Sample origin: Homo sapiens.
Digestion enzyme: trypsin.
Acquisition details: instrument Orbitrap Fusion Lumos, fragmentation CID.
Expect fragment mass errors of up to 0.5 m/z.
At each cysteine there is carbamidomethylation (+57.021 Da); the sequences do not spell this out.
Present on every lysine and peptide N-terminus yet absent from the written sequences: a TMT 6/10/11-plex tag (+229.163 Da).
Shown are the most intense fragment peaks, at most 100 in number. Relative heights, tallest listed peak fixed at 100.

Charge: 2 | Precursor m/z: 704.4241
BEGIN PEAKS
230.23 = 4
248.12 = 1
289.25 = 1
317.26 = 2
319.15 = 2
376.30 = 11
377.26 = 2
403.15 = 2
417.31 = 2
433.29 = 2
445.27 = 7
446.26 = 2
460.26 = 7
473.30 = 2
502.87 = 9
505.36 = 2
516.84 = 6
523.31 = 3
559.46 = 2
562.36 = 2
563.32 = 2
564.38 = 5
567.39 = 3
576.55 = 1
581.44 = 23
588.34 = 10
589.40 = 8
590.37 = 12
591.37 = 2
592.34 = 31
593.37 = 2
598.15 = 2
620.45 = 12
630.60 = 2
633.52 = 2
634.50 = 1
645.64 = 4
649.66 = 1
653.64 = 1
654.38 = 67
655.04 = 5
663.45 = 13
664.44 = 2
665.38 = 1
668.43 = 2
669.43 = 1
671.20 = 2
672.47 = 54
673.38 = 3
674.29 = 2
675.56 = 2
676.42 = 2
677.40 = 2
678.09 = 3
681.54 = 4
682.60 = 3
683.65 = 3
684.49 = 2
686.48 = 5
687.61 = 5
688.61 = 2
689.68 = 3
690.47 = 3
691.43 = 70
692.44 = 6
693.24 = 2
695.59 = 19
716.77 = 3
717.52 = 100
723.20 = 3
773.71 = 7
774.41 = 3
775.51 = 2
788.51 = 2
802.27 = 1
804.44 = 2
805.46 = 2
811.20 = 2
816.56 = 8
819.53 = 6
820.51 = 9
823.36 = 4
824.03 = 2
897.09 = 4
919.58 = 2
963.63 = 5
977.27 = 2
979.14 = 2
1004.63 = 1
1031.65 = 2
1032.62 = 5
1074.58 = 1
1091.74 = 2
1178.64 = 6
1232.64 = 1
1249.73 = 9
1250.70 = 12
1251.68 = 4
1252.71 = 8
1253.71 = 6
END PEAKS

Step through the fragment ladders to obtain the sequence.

Converting the precursor at m/z 704.4241 (2+) to neutral mass gives 1406.834 Da.

y series, reading in from the C-terminus, initial value water plus a proton (19.018):
y1 376.30: +357.28 = K(+229.16)
y2 523.31: +147.01 = F
y3 620.45: +97.14 = P
y4 717.52: +97.07 = P
y5 816.56: +99.04 = V
y6 963.63: +147.07 = F
y7 1091.74: +128.11 = Q
Subtracting the last y ion from MH+: 316.10 = S with the terminal +229.16

b series, N-terminal end first, starting from the mass of a proton (1.007):
b1 317.26: +316.25 = S with the terminal +229.16
b2 445.27: +128.01 = Q
b3 592.34: +147.07 = F
b4 691.43: +99.09 = V
b5 788.51: +97.08 = P
b7 1032.62: +244.11 = a gap consistent with D + E, or F + P, or L/I + M, or M(+15.99) + P
Subtracting water and the last b ion from MH+: 357.21 = K(+229.16)

The peptide that matches is SQFVPPFK, with a calculated mass of 1406.833 Da.

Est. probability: 0.99
Fragment matches: y1 (376.30), y2 (523.31), y3 (620.45), y4 (717.52), y5 (816.56), y6 (963.63), y7 (1091.74), b1 (317.26), b2 (445.27), b3 (592.34), b4 (691.43), b5 (788.51), b7 (1032.62), a3 (564.38), a4 (663.45), prec-H2O++ (695.59), y1 isotope (377.26), b2 isotope (446.26), b3 isotope (593.37), b4 isotope (692.44)